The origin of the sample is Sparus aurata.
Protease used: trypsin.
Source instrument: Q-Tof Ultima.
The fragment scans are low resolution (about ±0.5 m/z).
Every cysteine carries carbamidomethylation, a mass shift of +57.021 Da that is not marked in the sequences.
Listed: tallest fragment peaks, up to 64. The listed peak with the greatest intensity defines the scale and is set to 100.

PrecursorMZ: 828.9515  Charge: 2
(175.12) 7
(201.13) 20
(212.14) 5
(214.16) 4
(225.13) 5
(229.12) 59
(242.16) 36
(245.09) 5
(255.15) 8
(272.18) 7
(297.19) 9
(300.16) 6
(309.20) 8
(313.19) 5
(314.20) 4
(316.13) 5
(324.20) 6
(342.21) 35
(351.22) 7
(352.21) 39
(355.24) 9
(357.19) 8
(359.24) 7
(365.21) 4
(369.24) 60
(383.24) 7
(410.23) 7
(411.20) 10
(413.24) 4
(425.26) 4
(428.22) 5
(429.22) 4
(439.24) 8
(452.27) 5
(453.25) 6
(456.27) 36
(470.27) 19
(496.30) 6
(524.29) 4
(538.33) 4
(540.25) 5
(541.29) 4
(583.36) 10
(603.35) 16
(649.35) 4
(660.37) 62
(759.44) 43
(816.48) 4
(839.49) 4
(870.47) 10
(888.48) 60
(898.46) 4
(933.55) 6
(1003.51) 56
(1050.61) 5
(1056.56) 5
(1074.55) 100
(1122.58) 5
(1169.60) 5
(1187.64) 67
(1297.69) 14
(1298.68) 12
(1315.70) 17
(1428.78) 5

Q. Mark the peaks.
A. y1 = 175.12, a2 = 201.13, b2-NH3 = 212.14, b2 = 229.12, y2-NH3 = 255.15, y2 = 272.18, b3-H2O = 324.20, b3 = 342.21, y3-H2O = 351.22, y3-NH3 = 352.21, y3 = 369.24, y4-NH3 = 439.24, b4-H2O = 452.27, b4-NH3 = 453.25, y4 = 456.27, b4 = 470.27, b5 = 583.36, y5 = 603.35, y12-H2O++ = 649.35, y6 = 660.37, y7 = 759.44, y8-H2O or a8 = 870.47, y8 = 888.48, b8 = 898.46, y9 = 1003.51, y10-H2O = 1056.56, y10 = 1074.55, y11-H2O = 1169.60, y11 = 1187.64, y12-H2O = 1297.69, y12 = 1315.70, y13 = 1428.78

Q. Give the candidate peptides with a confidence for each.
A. DLLQLADEVGFSPPR
Conf.: firm

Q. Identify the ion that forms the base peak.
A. The peak at m/z 1074.55 is assigned to y10, which represents the last 10 residues (ADEVGFSPPR), charge 1+.

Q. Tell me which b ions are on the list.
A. b2, b3, b4, b5 and b8.

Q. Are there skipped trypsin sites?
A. The peptide contains none.

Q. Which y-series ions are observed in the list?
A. y1, y2, y3, y4, y5, y6, y7, y8, y9, y10, y11, y12 and y13.